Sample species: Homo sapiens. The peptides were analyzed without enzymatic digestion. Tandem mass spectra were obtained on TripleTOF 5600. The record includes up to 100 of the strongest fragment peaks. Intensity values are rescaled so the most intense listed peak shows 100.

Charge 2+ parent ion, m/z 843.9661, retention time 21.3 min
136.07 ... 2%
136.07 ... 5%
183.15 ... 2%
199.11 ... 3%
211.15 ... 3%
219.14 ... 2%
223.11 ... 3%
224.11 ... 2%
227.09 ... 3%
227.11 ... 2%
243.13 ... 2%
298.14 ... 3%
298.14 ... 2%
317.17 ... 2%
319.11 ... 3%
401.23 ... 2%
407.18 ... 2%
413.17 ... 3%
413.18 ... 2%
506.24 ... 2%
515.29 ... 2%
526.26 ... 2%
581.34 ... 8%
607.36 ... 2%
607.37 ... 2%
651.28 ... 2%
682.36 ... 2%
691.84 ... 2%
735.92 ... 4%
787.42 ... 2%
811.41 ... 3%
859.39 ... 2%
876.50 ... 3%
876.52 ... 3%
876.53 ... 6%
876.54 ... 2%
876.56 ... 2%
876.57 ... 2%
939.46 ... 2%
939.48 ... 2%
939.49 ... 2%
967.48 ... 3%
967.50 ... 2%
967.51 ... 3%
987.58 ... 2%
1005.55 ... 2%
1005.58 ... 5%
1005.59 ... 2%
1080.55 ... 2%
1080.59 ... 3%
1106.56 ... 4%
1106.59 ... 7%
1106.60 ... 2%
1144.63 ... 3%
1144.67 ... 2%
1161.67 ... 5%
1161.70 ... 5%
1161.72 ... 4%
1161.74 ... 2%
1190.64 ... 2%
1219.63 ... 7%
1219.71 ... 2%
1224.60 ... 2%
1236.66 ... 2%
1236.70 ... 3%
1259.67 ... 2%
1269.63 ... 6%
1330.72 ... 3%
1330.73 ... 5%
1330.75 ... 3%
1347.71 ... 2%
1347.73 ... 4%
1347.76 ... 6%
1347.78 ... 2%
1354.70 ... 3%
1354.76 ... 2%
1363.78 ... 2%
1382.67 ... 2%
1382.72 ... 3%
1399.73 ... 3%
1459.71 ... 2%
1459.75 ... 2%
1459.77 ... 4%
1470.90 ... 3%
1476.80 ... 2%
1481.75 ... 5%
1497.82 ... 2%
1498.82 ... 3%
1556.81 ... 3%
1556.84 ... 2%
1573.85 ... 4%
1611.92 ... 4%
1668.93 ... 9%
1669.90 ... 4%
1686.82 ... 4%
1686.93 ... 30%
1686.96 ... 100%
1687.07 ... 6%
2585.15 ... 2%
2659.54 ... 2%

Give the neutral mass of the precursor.
Evaluating 2 × (m/z − 1.00728) gives 1685.918 Da.

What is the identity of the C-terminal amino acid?
Glycine, symbol G.

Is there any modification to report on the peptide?
Nope.

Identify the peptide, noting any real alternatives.
IPEADREGVIRYVIG [confident, 99%]

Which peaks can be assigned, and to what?
136.07: imm. Y; 183.15: a2+; 211.15: b2+; 526.26: b5+; 581.34: y10++; 607.36: y5+; 682.36: b6+; 787.42: y14++; 811.41: b7+; 876.53: y8+; 939.49: a9+; 967.48: b9+; 987.58: y9-H2O+; 1005.58: y9+; 1080.55: b10+; 1144.63: y10-NH3+; 1161.67: y10+; 1219.63: b11-NH3+; 1236.66: b11+; 1259.67: y11-NH3+; 1330.72: y12-NH3+; 1347.73: y12+; 1382.72: b12-NH3+; 1399.73: b12+; 1459.75: y13-NH3+; 1476.80: y13+; 1481.75: b13-NH3+; 1498.82: b13+; 1556.81: y14-NH3+; 1573.85: y14+

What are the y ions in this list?
y5, y8, y9, y10, y12, y13 and y14.